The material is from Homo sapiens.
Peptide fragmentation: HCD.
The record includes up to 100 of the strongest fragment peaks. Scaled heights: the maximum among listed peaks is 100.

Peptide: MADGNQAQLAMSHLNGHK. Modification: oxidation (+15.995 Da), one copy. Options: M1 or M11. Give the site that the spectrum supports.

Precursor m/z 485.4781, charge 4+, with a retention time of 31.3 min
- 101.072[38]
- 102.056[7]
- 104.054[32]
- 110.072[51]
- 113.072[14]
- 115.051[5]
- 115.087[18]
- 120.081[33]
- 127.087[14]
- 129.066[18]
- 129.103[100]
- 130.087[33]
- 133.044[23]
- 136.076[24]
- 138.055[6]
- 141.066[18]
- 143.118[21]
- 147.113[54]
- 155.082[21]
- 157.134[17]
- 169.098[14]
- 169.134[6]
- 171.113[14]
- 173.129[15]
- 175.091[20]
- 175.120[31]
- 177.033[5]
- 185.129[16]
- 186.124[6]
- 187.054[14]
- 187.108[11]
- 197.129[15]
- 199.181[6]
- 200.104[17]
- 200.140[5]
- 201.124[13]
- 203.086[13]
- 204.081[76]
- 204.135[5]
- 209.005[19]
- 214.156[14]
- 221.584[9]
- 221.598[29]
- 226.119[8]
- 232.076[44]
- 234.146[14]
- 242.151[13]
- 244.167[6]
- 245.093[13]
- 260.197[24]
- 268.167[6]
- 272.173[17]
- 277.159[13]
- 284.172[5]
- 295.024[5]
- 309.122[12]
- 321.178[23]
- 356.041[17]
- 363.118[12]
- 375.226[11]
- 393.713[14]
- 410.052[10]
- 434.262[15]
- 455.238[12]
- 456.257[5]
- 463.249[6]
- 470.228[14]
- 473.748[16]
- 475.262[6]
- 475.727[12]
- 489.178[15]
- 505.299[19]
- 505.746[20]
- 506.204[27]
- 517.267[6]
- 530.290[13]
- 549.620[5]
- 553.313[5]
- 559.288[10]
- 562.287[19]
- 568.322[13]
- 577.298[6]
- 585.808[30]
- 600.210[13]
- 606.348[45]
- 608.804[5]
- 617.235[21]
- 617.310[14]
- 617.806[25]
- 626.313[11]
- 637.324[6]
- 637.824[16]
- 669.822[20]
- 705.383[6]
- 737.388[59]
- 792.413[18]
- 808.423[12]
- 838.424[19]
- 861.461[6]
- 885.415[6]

The site that agrees with y9++ at 505.746, y10++ at 562.287 and b6 at 617.235 is M11 and not M1. Assigned site M11: MADGNQAQLAM[Oxidation]SHLNGHK.

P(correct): 99%
Annotated peaks:
129.103 → y1-H2O
147.113 → y1
110.072 → imm. H
101.072 → imm. Q
130.087 → y1-NH3
104.054 → imm. M
617.806 → y11-NH3++
617.235 → b6
175.091 → a2
505.746 → y9++
562.287 → y10++
792.413 → y7
473.748 → y9-CH4SO++
489.178 → b5
617.310 → y11-H2O++
470.228 → y8++
203.086 → b2
530.290 → y10-CH4SO++
600.210 → b6-NH3
568.322 → y5
455.238 → y4
626.313 → y11++
705.383 → y6
284.172 → y2